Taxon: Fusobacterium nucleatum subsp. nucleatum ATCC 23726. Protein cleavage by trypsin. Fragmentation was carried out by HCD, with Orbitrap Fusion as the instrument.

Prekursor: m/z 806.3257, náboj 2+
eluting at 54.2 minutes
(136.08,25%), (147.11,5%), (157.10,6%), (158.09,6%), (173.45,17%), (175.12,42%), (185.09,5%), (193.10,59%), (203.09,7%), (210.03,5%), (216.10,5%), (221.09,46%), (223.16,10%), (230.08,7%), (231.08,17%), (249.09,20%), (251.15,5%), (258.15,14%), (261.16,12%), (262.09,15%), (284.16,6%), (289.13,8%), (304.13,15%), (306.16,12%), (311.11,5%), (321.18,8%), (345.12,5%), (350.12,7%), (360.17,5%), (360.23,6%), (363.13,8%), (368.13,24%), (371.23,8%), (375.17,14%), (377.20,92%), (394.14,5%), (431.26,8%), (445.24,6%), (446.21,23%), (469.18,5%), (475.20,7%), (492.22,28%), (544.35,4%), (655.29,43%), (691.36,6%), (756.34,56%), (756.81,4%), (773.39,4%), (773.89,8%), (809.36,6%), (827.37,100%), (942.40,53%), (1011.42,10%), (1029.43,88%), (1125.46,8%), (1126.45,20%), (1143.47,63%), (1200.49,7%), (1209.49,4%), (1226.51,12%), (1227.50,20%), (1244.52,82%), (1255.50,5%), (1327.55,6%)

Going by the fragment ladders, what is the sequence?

With a charge of 2+, the precursor at m/z 806.3257 amounts to 1610.637 Da as a neutral molecule.

For the y series, read from the C-terminus and start from water plus a proton (19.018):
y1 175.12: +156.10 = R
y2 306.16: +131.04 = M
y3 377.20: +71.04 = A
y4 492.22: +115.02 = D
y5 655.29: +163.07 = Y
y6 756.34: +101.05 = T
y7 827.37: +71.03 = A
y8 942.40: +115.03 = D
y9 1029.43: +87.03 = S
y10 1143.47: +114.04 = N
y11 1244.52: +101.05 = T
Beyond the last y ion, up to the whole peptide (MH+): 367.12 = residues not identified by this step

Stepping through the b ions from the N-terminus, beginning from a proton (1.007):
b2 221.09: +220.08 = a mass that would fit G + Y
b3 368.13: +147.04 = M(+15.99)
b4 469.18: +101.05 = T

These singly charged ions give only part of the sequence: [220.08]M(ox)TNSDATYDAMR.

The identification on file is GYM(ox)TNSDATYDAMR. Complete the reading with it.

- GY: calculated 220.085, observed 220.08
The peptide's calculated mass is 1610.634 Da.

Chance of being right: 99%
Ion assignments:
827.37 → y7
377.20 → y3
1029.43 → y9
1244.52 → y11
1143.47 → y10
193.10 → a2
756.34 → y6
942.40 → y8
221.09 → b2
655.29 → y5
175.12 → y1
492.22 → y4
136.08 → imm Y
368.13 → b3
1227.50 → y11-NH3
1126.45 → y10-NH3
249.09 → internal M(ox)T
231.08 → internal M(ox)T-H2O
304.13 → b3-CH4SO
306.16 → y2
1226.51 → y11-H2O
1011.42 → y9-H2O
363.13 → internal M(ox)TN
289.13 → y2-NH3
1125.46 → y10-H2O
475.20 → y4-NH3
203.09 → internal AM
350.12 → b3-H2O
809.36 → y7-H2O
158.09 → y1-NH3
1327.55 → y12-CH4SO
345.12 → internal M(ox)TN-H2O
311.11 → internal YM(ox)
360.17 → y3-NH3
216.10 → internal TN
469.18 → b4